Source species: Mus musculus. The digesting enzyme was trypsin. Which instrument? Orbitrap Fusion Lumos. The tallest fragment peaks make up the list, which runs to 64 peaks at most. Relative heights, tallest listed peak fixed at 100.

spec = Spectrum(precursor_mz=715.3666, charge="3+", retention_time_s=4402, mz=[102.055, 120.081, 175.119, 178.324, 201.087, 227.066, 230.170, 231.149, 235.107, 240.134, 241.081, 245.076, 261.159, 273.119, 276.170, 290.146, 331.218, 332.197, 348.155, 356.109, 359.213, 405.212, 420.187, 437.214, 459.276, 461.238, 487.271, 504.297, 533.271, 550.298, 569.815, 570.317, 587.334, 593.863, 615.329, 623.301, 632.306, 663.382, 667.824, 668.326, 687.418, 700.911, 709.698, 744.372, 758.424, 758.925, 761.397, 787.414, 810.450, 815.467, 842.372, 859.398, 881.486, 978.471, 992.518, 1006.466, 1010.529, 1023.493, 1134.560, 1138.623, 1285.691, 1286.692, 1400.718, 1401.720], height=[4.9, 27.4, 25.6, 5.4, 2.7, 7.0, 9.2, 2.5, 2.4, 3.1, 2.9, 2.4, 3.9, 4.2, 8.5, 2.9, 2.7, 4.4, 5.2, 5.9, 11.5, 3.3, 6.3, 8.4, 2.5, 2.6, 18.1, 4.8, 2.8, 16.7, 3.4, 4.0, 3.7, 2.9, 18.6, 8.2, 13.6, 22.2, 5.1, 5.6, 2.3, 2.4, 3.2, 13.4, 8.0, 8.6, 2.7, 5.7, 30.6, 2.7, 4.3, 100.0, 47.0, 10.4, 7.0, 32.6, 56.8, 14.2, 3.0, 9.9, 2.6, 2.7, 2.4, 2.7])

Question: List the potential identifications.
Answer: EQQEDFK(+229.16)EAFLLFDR
Confidence in the match: confident
Runners-up: none

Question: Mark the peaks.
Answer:
1010.529	y8+
881.486	y7+
810.450	y6+
120.081	F immonium
175.119	y1+
663.382	y5+
550.298	y4+
632.306	b8++
230.170	cleaved tag
437.214	y3+
623.301	b8-H2O++
227.066	internal ED-H2O
992.518	y8-H2O+
420.187	y3-NH3+
668.326	b9++ isotope
348.155	internal EAF
667.824	b9++
102.055	a1+
332.197	y5++
273.119	y2-NH3+
261.159	internal FL
709.698	p-NH3+++
1134.560	b7+
241.081	b2-NH3+
290.146	y2+
533.271	y4-NH3+
201.087	internal EA
461.238	internal EAFL
245.076	internal ED